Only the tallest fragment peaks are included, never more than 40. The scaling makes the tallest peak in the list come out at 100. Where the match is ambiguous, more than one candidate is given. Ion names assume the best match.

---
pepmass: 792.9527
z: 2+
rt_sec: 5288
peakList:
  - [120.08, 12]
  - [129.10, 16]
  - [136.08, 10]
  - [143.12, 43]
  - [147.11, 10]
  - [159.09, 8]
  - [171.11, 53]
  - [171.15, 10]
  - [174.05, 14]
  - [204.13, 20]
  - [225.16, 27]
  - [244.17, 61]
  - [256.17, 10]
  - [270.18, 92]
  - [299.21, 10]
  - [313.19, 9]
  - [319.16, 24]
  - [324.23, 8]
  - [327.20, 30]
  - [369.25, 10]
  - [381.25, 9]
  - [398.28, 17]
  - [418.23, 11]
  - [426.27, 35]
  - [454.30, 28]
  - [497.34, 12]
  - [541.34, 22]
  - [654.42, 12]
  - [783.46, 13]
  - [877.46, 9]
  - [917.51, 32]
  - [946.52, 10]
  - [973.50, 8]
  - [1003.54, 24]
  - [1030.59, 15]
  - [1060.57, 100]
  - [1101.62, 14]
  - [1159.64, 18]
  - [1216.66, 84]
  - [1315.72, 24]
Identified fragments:
- 147.11: y1
- 244.17: y2
- 454.30: y4
- 541.34: y5
- 654.42: y6
- 783.46: y7
- 946.52: y8
- 1003.54: y9
- 1060.57: y10
- 1159.64: y11
- 1216.66: y12
- 1315.72: y13
- 171.11: b2
- 270.18: b3
- 369.25: b4
- 426.27: b5
- 129.10: y1-H2O
- 143.12: a2
- 398.28: a5
- 256.17: int VVG
- 313.19: int VGVG
- 136.08: Y immonium
Call: GLVVGVGGYELSPIPK
How sure: 99%
Not ruled out: none close
Calculated mass: 1583.8923 Da | Explained intensity: 72% | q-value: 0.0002 | Neutral mass: 1583.891 Da | Order not fixed by the main ion series: G1-L2, P13-I14

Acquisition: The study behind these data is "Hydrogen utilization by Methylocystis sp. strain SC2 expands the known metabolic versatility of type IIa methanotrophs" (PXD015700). The sample under study is from Methylocystis hydrogenophila. The sample: strain: SC2; material: cells. Proteins were proteolysed with trypsin. Instrument for these spectra: Q Exactive.